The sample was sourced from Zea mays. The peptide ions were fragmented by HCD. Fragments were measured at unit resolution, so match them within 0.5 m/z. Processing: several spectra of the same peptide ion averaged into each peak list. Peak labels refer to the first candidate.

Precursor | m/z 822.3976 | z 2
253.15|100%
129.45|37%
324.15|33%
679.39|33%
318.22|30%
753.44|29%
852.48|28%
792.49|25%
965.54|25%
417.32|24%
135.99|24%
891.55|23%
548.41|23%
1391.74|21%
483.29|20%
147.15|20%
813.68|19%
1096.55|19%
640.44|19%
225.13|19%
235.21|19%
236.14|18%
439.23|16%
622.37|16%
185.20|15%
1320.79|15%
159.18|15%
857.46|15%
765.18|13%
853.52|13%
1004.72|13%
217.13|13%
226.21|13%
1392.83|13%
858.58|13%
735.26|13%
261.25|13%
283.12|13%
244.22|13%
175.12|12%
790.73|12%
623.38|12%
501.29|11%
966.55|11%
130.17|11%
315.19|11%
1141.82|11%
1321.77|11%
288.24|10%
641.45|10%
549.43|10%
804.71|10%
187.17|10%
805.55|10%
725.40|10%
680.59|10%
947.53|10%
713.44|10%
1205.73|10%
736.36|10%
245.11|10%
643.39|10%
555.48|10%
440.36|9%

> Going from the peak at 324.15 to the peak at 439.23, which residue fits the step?
Gap: 115.08 | Match: aspartate (D) | Residue mass: 115.03

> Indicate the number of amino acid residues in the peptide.
15 residues in total.

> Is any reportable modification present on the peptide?
Modifications to report: none.

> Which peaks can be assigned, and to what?
147.15  y1
261.25  y2
318.22  y3
417.32  y4
548.41  y5
679.39  y6
792.49  y7
891.55  y8
1004.72  y9
1205.73  y11
1320.79  y12
1391.74  y13
765.18  y14²⁺
253.15  b2
324.15  b3
439.23  b4
640.44  b6
753.44  b7
852.48  b8
965.54  b9
1096.55  b10
130.17  y1-NH3
244.22  y2-NH3
235.21  b2-H2O
622.37  b6-H2O
947.53  b9-H2O
225.13  a2
725.40  a7
813.68  prec-H2O²⁺
549.43  y5 M+1
641.45  b6 M+1
853.52  b8 M+1
966.55  b9 M+1
1321.77  y12 M+1
1392.83  y13 M+1

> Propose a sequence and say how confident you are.
DHADSNIVIMMVGNK
Confidence: 99%
Other contenders: none found

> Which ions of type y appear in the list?
y1, y2, y3, y4, y5, y6, y7, y8, y9, y11, y12, y13 and y14.